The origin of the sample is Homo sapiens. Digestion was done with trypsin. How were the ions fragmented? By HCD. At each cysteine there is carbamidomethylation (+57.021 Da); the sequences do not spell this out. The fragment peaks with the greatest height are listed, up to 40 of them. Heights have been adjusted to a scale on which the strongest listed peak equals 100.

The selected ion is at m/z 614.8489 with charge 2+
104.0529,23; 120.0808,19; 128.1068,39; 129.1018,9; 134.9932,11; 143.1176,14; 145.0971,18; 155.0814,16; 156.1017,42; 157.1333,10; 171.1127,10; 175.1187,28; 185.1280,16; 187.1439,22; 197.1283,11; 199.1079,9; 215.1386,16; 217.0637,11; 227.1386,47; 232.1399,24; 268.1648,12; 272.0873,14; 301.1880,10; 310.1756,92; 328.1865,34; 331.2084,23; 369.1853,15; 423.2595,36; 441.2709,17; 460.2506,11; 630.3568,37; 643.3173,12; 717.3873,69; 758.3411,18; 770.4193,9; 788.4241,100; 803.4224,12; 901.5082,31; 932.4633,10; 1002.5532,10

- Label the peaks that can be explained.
  175.1187 → y(1) +R
232.1399 → y(2) +G
331.2084 → y(3) +V
460.2506 → y(4) +E
630.3568 → y(6) +GL
717.3873 → y(7) +S
788.4241 → y(8) +A
901.5082 → y(9) +L
1002.5532 → y(10) +T
156.1017 → b(1) +(ac)-I
227.1386 → b(2) +A
328.1865 → b(3) +T
441.2709 → b(4) +L
770.4193 → y(8)-18
310.1756 → b(3)-18
423.2595 → b(4)-18
128.1068 → a(1)
143.1176 → internal GL-28
157.1333 → internal LA-28
171.1127 → internal GL
185.1280 → internal LA
187.1439 → internal TL-28
197.1283 → internal TL-18
215.1386 → internal TL

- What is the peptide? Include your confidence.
  - (ac)-IATLASGLEVGR (confidence 99%)

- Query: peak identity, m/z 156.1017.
  Assignment for m/z 156.1017: b(1), i.e. the first residue (I), charge 1+.

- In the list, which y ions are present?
  y1, y2, y3, y4, y6, y7, y8, y9 and y10.

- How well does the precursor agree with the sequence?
  Taking 614.8484 as the calculated m/z, the error equals +0.8 ppm.